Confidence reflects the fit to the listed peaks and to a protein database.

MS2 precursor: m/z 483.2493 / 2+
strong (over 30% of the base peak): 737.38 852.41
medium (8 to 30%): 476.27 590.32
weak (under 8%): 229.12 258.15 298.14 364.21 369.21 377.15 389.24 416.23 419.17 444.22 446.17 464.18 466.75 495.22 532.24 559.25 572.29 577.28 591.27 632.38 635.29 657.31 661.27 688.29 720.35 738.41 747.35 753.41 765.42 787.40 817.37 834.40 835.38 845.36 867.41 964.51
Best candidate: LDFNSIEK - secure
Elemental formula: C43H68N10O15 | Calculated monoisotopic mass: 964.4866 Da | Precursor mass error: -2.6 ppm | Matched intensity: 77% | Bond coverage: 5 of 7 | Observed mass: 964.484 Da
Peak labels:
m/z 852.41: y7
m/z 737.38: y6
m/z 590.32: y5
m/z 476.27: y4
m/z 834.40: y7-H2O
m/z 559.25: b5-H2O
m/z 572.29: y5-H2O
m/z 389.24: y3
m/z 720.35: y6-NH3
m/z 835.38: y7-NH3
m/z 464.18: internal-DFNS
m/z 229.12: b2
m/z 377.15: internal-DFN
m/z 258.15: y2-H2O

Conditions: Species: Chryseobacterium nematophagum. The sample: material: culture supernatant (secreted proteins); genotype: wild type; time: overnight culture; extract: TCA precipitation. enzyme=trypsin. Instrument used: timsTOF HT.